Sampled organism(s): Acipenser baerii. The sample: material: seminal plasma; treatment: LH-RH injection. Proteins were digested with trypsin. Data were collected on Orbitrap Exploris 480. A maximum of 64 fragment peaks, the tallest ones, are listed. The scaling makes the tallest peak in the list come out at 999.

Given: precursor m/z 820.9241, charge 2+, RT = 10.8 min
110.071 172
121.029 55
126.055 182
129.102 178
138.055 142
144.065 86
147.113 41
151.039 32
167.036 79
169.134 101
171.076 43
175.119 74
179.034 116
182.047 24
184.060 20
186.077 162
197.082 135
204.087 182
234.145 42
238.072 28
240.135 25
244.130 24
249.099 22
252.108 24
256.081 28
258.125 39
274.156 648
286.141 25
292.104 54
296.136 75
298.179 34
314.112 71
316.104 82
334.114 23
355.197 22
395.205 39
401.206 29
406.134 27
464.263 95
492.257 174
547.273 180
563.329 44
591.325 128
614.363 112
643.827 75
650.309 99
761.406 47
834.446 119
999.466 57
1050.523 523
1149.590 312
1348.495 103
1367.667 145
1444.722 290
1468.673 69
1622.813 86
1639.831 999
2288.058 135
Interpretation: PVTGHVSEGYPKDVR (confident)
Formula: C72H113N21O23
Theoretical neutral mass: 1639.8318 Da
Precursor error: +1.1 ppm
Intensity explained: 36%
Backbone bonds with an ion: 9 of 14
From protein: Hemopexin (EOD39_8462, A0A662YXL0)
Protein positions: 259-273
Neutral mass: 1639.834 Da
Specificity: one end was not made by the enzyme
Order not shown by the fragments: P1-V2, S7-E8, G9-Y10, P11-D13
Fragment annotation: 110.071 (immonium H); 169.134 (a2); 175.119 (y1); 296.136 (internal TGH); 298.179 (b3); 355.197 (b4); 395.205 (internal VTGH); 464.263 (a5); 492.257 (b5); 563.329 (a6); 591.325 (b6); 614.363 (y5); 643.827 (y11^2+); 834.446 (y7); 1050.523 (y9); 1149.590 (y10); 1367.667 (b13); 1444.722 (y13)